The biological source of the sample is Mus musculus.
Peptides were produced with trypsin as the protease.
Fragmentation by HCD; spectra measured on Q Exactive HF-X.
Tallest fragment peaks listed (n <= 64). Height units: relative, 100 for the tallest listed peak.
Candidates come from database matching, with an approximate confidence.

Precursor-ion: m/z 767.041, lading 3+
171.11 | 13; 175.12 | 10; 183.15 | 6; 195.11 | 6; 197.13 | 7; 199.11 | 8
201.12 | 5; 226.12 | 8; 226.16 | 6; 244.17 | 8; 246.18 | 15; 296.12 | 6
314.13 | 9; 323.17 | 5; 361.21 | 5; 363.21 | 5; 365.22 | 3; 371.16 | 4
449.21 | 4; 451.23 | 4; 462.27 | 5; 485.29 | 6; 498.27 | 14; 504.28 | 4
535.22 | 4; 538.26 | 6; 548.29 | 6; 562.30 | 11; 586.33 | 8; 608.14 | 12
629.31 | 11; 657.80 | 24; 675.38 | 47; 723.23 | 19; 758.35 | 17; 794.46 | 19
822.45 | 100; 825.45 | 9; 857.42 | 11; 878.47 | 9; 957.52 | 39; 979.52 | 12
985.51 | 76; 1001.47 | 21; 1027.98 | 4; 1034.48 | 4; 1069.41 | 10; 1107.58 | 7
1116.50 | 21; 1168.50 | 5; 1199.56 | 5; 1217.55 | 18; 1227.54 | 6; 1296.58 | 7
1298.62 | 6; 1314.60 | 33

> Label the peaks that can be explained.
y2	246.18
y3	361.21
y4	498.27
y5	629.31
y6	758.35
y7	857.42
y9	1001.47
y10	1116.50
y11	1217.55
y12	1314.60
y12++	657.80
b3	449.21
b4	562.30
b5	675.38
b6	822.45
b7	985.51
y12-H2O	1296.58
a6	794.46
a7	957.52
int. PT-CO	171.11
int. PT	199.11
int. PTD-H2O	296.12
int. PTD	314.13

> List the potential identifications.
RYELLFYPTDGSVEMHDVK
Chance of being right: 99%

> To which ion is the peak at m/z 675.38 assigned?
The ion at m/z 675.38 is b5, corresponding to the first 5 residues (RYELL), charge 1+.

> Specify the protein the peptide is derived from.
Nucleoside diphosphate kinase homolog 7 (Nme7, Q9QXL8), residues 42 to 60.

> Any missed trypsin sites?
Uncut after R1; total 1.